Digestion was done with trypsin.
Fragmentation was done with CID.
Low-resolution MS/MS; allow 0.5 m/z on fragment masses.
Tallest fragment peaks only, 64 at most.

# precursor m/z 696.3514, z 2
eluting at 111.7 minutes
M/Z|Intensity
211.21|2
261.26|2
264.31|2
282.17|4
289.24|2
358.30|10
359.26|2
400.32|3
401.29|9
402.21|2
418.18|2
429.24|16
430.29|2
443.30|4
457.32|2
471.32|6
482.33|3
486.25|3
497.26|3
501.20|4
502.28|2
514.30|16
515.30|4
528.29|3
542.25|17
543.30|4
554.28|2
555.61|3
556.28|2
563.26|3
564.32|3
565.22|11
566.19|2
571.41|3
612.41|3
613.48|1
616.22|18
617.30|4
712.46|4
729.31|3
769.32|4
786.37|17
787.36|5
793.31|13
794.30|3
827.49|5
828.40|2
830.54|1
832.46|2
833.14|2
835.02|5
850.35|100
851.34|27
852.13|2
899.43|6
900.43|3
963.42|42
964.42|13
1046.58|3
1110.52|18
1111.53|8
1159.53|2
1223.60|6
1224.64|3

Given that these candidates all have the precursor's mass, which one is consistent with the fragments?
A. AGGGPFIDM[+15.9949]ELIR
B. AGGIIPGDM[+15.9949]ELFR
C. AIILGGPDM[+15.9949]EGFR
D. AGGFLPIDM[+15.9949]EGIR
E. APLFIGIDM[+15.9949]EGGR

Final answer: E, APLFIGIDM[+15.9949]EGGR. b and y ion matches: 1 for A, 3 for B, 0 for C, 1 for D and 16 for E.

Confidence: 99%
Peak labels: b3 at 282.17 | y3 at 289.24 | a4 at 401.29 | y4 at 418.18 | b4 at 429.24 | b4 isotope at 430.29 | y9^2+ at 482.33 | a5 at 514.30 | b5 at 542.25 | b5 isotope at 543.30 | y5 at 565.22 | y5 isotope at 566.19 | a6 at 571.41 | y11^2+ at 612.41 | b7 at 712.46 | y7 at 793.31 | y7 isotope at 794.30 | b8 at 827.49 | b8 isotope at 828.40 | y8 at 850.35 | y8 isotope at 851.34 | y9 at 963.42 | y9 isotope at 964.42 | y10 at 1110.52 | y10 isotope at 1111.53 | y11 at 1223.60 | y11 isotope at 1224.64